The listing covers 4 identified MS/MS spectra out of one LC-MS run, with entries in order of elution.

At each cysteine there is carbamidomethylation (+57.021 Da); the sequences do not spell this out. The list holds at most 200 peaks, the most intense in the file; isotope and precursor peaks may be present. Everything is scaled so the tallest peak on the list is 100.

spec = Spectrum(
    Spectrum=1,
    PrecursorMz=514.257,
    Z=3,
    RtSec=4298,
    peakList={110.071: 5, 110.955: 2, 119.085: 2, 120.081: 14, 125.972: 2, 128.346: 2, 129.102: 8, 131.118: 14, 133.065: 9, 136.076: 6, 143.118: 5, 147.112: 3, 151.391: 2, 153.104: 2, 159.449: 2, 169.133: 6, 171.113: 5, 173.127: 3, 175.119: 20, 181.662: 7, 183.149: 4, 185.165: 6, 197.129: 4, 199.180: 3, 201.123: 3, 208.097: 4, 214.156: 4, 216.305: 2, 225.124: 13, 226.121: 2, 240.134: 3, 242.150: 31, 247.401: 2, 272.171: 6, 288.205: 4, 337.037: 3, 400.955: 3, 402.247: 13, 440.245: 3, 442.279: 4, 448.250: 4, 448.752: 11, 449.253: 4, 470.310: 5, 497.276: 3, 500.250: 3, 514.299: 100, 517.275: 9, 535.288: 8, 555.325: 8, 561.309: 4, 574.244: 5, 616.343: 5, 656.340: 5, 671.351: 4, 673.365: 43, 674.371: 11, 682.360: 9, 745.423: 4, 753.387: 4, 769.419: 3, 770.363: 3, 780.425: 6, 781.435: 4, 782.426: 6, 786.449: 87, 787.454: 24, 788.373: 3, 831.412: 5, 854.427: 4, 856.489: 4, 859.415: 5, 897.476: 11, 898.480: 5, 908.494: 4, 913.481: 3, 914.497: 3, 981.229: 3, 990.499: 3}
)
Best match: DRNGMLTAFSATTR
Assignment confidence: 99%
Close rivals: n/a
Explained peaks:
- 120.081: F immonium
- 175.119: y1
- 448.250: y4
- 517.275: y5-H2O
- 535.288: y5
- 574.244: b5
- 682.360: y6
- 753.387: y7
- 770.363: b7-H2O
- 788.373: b7
- 831.412: a8
- 854.427: y8
- 859.415: b8
Probably mixed in: LQLGVDNLR (2+, m/z 514.30): b2 242.150, y2 288.205, y3 402.247, y5 616.343, y6 673.365, y7 786.449

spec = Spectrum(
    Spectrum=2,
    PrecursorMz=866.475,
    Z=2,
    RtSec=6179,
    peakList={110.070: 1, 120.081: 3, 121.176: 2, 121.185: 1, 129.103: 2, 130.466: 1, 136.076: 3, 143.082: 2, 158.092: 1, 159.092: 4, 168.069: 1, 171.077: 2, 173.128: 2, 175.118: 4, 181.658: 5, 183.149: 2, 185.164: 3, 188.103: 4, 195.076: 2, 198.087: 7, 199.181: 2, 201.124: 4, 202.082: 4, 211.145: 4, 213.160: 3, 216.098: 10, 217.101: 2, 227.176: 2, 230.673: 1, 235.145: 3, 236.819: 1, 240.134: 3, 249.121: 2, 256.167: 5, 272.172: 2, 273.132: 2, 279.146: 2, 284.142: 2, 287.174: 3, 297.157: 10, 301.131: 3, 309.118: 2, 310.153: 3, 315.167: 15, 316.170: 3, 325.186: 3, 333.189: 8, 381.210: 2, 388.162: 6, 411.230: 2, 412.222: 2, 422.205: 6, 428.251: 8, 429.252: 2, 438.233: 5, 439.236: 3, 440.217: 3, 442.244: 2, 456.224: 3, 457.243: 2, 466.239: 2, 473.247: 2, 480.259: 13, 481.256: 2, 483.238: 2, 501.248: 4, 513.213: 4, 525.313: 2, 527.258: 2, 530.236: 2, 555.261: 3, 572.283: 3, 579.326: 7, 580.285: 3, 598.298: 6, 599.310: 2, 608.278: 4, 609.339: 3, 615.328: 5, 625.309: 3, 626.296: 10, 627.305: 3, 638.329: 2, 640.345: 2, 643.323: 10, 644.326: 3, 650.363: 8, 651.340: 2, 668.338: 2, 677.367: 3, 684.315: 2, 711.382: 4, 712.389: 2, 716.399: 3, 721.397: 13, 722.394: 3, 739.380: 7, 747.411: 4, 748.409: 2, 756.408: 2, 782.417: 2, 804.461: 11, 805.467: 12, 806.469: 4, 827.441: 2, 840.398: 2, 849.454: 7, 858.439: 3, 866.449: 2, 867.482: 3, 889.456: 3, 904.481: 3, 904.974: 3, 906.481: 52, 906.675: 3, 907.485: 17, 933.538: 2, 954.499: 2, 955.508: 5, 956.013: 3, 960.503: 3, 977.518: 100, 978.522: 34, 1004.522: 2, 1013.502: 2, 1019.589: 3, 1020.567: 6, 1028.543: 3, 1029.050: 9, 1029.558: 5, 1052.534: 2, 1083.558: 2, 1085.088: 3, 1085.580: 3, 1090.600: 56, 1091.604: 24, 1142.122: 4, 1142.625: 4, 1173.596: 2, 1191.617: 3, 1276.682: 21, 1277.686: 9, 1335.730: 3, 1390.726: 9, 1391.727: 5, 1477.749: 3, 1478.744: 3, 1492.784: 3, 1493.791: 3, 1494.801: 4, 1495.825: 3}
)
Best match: VQPSLGKETAAAKFER
Assignment confidence: 90%
Close rivals: n/a
Explained peaks:
- 120.081: F immonium
- 158.092: y1-NH3
- 175.118: y1
- 325.186: b3
- 411.230: b8-H2O++
- 412.222: b4
- 438.233: y8-H2O++
- 579.326: y4
- 650.363: y5
- 721.397: y6
- 722.394: y6 isotope
- 1004.522: y9-H2O
- 1390.726: y13-NH3
- 1391.727: y13-NH3 isotope
Probably mixed in: NTVLIFTSNLGTSDISKPVGLGFSK (3+, m/z 865.81): b2 216.098, b3 315.167, b4 428.251, y8 804.461, y10 1019.589

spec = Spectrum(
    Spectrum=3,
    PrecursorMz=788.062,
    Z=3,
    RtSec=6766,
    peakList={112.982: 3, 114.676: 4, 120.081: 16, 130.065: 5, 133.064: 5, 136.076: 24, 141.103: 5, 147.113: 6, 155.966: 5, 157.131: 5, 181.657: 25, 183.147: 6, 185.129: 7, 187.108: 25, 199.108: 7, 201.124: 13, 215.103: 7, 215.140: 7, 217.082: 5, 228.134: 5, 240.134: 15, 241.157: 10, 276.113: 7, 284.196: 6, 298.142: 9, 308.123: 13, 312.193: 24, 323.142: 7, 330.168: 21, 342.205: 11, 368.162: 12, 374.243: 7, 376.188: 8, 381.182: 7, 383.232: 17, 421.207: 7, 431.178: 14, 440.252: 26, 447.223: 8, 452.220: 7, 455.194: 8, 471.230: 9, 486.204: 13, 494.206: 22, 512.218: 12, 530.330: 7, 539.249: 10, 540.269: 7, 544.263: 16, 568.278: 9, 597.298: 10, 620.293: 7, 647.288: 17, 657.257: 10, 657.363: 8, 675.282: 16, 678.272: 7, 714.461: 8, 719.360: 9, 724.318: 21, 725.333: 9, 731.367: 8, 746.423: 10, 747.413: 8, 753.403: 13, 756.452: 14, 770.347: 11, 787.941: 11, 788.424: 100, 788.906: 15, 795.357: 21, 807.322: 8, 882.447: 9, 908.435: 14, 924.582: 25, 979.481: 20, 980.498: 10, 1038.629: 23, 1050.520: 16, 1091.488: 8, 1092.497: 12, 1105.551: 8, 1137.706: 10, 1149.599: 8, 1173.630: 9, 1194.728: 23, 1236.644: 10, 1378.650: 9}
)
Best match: DVSELLPEATASVAALASM(+15.99)DEVK
Assignment confidence: 90%
Close rivals: n/a
Explained peaks:
- 147.113: y1
- 187.108: a2
- 215.103: b2
- 431.178: b4
- 544.263: b5
- 724.318: y6
- 731.367: y15-H2O++
- 795.357: y7
- 908.435: y8
- 979.481: y9
- 1050.520: y10

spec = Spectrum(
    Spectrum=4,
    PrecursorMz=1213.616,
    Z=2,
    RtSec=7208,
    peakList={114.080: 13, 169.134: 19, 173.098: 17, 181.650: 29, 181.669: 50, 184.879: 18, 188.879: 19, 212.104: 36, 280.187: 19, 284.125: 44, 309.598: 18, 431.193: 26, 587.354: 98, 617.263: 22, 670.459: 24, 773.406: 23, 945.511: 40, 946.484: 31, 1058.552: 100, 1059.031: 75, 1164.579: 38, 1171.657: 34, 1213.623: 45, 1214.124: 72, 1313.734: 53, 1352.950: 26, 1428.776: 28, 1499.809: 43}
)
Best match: VPNPGEFADADAALLATADGLLER
Assignment confidence: 90%
Close rivals: n/a
Explained peaks:
- 169.134: a2
- 212.104: int(PN)
- 284.125: int(PGE)
- 431.193: int(PGEF)
- 587.354: y5
- 617.263: int(PGEFAD)
- 773.406: y7
- 945.511: y9
- 1058.552: y21++
- 1171.657: y11
- 1213.623: p++
- 1214.124: p++ isotope
- 1313.734: y13
- 1428.776: y14
- 1499.809: y15

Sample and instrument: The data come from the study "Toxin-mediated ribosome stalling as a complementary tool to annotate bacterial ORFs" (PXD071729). This sample is of Mycobacterium tuberculosis H37Rv origin. Digestion protease: trypsin. MS/MS acquired on Orbitrap Eclipse.